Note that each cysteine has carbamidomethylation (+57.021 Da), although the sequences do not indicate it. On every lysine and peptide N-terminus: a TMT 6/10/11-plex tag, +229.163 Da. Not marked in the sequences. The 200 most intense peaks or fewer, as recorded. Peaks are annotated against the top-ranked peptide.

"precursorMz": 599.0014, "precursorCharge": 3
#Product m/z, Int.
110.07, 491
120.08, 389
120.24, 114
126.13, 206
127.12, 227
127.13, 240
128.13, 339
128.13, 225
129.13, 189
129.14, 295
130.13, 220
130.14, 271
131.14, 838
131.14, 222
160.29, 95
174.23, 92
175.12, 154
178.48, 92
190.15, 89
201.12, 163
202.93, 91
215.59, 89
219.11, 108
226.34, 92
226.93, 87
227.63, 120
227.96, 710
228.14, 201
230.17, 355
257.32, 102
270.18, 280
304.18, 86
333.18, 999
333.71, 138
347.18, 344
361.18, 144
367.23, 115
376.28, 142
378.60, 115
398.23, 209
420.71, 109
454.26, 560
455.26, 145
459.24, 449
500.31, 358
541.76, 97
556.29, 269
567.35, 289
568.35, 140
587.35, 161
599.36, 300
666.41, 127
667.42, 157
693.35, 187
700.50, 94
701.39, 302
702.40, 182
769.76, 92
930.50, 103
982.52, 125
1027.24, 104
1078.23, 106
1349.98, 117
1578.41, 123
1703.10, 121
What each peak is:
tag reporter: 131.14
b2: 454.26
H immonium: 110.07
cleaved tag: 230.17
tag reporter: 128.13
y6: 701.39
tag reporter: 129.14
b3: 567.35
tag reporter: 130.14
y10-H2O²⁺: 556.29
tag reporter: 127.13
tag reporter: 127.12
tag reporter: 128.13
tag reporter: 131.14
tag reporter: 130.13
b5²⁺: 398.23
tag reporter: 126.13
tag reporter: 129.13
y6 13C: 702.40
y5: 587.35
y1: 175.12
b2 13C: 455.26
y3: 361.18
b3 13C: 568.35
b4²⁺: 333.71
b4: 666.41
b2²⁺: 227.63
b1: 367.23
Putative peptide: HSLVEADINILGER (confidence 99%)
Calculated monoisotopic mass: 1793.9839 Da | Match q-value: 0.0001 | Protein: Spectrin beta chain (beta-Spec, Q00963) | Residues: 566-579 | Taxon: Drosophila melanogaster | Precursor neutral mass: 1793.982 Da | Order not shown by the fragments: A6-I8, G12-E13

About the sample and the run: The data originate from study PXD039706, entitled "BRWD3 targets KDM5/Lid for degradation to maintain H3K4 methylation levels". Sample source (organism): Drosophila melanogaster. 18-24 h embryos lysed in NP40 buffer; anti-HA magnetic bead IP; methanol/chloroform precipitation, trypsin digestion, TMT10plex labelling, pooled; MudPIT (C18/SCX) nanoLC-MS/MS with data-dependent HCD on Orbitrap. Conditions of this sample: material: embryos; time: 18-24 h after egg laying; extract: anti-HA immunoprecipitation; mixed conditions: BRWD3-HA IP and Oregon-R control IP, 3 replicates each. Enzyme: trypsin. Acquisition: HCD on Orbitrap Fusion.